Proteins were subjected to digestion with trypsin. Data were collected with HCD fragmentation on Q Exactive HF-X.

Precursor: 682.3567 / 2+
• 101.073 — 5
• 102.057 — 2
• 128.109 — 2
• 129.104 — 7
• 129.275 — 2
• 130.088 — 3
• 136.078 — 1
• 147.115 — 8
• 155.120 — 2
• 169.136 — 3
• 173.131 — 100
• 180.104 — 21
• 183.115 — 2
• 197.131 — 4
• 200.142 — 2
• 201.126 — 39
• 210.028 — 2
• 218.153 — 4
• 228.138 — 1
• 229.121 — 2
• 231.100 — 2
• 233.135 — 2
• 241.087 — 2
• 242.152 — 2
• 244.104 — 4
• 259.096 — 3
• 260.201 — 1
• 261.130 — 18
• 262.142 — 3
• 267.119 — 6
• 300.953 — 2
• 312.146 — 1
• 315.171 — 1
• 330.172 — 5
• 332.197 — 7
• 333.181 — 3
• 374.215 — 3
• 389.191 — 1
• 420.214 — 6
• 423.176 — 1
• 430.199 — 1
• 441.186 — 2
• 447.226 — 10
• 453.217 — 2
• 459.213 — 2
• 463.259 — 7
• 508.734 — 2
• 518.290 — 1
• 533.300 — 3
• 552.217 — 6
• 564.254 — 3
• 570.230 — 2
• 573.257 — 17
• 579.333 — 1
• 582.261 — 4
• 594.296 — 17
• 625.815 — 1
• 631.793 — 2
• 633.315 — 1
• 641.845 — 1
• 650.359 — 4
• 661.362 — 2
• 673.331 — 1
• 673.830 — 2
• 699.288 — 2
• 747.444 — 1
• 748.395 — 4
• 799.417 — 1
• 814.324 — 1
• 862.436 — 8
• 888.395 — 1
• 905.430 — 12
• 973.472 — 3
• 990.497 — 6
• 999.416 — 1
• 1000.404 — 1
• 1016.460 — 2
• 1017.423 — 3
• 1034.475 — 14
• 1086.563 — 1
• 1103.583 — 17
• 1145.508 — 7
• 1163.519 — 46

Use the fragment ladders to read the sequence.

Precursor m/z 682.3567, charge 2+, neutral mass 1362.699 Da.

y series, C-terminal end first, starting from the mass of water plus a proton (19.018):
y1 147.115: +128.097 = K
y2 262.142: +115.027 = D
y3 333.181: +71.039 = A
y4 420.214: +87.033 = S
y5 533.300: +113.086 = L/I
y6 661.362: +128.062 = Q
y7 748.395: +87.033 = S
y8 862.436: +114.041 = N
y9 990.497: +128.061 = Q
y10 1103.583: +113.086 = L/I
From the final y ion to the whole peptide (MH+): 260.12 = a gap (could be L/I + M(+15.99), or P + Y, in either order)

b fragments, read from the N-terminus, starting with one proton (1.007):
b2 261.130: +260.123 = a gap (could be L/I + M(+15.99), or P + Y, in either order)
b3 374.215: +113.085 = L/I

Combined: [gap 260.123]LQNSQLSADK. These steps give only the mass of each gap. Each L may be isoleucine.

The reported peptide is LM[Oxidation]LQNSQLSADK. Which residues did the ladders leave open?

260.123 = LM[Oxidation] (calculated 260.119)
Total: 1362.681 Da calculated, 1362.699 Da from the precursor.

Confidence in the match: very high
Assignments: imm Q (101.073), y1-H2O (129.104), y1-NH3 (130.088), y1 (147.115), b2-CH4SO (197.131), a2 (233.135), b2 (261.130), y2 (262.142), y3-H2O (315.171), y3 (333.181), b3 (374.215), y4 (420.214), y5 (533.300), y11++ (625.815), parent-CH4SO++ (650.359), y6 (661.362), y7 (748.395), y8 (862.436), y9-NH3 (973.472), y9 (990.497), y10-NH3 (1086.563), y10 (1103.583)